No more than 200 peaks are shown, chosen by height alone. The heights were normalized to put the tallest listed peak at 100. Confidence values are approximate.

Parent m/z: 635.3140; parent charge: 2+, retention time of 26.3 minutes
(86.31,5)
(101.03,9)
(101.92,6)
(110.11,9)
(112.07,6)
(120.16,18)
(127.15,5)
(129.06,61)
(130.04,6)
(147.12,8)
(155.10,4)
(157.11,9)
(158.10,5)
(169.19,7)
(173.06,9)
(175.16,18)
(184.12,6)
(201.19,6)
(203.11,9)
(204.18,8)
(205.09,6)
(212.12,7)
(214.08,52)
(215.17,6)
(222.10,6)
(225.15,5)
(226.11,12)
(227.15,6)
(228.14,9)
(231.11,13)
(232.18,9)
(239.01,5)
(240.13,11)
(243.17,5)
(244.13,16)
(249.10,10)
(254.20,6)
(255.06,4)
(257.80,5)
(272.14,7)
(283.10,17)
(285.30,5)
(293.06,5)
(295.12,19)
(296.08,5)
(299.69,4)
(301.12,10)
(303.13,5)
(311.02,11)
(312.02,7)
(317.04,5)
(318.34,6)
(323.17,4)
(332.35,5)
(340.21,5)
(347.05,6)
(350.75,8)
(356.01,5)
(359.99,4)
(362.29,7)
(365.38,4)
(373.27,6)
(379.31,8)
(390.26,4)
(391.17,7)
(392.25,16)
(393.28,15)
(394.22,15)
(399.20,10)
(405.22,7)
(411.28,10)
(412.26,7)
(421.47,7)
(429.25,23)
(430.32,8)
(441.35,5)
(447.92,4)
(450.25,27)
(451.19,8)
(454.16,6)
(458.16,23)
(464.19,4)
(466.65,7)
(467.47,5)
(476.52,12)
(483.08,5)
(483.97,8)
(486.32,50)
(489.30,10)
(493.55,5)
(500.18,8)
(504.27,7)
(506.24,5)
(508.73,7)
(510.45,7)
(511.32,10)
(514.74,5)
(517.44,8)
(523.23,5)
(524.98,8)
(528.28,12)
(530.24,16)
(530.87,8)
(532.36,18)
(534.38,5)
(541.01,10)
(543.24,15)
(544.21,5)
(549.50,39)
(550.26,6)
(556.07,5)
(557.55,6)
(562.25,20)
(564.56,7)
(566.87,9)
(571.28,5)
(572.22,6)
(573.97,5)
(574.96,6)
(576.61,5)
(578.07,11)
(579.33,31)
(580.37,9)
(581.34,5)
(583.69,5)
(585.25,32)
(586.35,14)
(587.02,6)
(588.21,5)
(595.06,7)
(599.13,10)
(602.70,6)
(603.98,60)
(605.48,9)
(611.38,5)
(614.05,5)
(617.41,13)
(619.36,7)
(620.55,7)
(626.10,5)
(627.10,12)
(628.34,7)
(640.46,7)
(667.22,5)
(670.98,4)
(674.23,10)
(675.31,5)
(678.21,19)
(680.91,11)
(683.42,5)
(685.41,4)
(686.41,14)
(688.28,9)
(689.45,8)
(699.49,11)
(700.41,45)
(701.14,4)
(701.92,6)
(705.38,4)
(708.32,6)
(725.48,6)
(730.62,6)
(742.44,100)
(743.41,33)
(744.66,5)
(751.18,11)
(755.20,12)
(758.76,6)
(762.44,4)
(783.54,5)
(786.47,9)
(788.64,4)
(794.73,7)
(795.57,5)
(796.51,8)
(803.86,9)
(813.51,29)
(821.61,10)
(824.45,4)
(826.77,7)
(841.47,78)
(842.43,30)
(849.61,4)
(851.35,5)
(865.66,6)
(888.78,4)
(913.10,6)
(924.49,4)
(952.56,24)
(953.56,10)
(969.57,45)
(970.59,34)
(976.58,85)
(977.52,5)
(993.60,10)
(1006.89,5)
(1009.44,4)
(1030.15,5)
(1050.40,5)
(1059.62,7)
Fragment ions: 175.16 (y1) | 232.18 (y2) | 379.31 (y3) | 450.25 (y4) | 579.33 (y5) | 742.44 (y6) | 841.47 (y7) | 969.57 (y8) | 549.50 (y9++) | 173.06 (b2) | 301.12 (b3) | 429.25 (b4) | 528.28 (b5) | 157.11 (y1-H2O) | 214.08 (y2-H2O) | 824.45 (y7-NH3) | 155.10 (b2-H2O) | 283.10 (b3-H2O) | 411.28 (b4-H2O) | 511.32 (b5-NH3) | 120.16 (imm(F)) | 430.32 (b4 M+1) | 451.19 (y4 M+1) | 580.37 (y5 M+1) | 743.41 (y6 M+1) | 842.43 (y7 M+1) | 970.59 (y8 M+1)
Call: GDKQVYEAFGR [very high]
PTMs: none; Calculated mass: 1268.6149 Da; Precursor error: -1.2 ppm; Explained intensity: 29%; Bond coverage: 9 of 10; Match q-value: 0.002; Protein match: Transmembrane protein (TGME49_258870, S8F787); Taxon: Toxoplasma gondii; Observed mass: 1268.613 Da; Stretches of unproven order: G1-D2

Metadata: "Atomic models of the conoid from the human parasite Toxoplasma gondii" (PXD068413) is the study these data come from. Sample from Toxoplasma gondii. Protease used: trypsin. Spectra were acquired on Orbitrap Eclipse. MS2 resolution: low (0.5 m/z tolerance).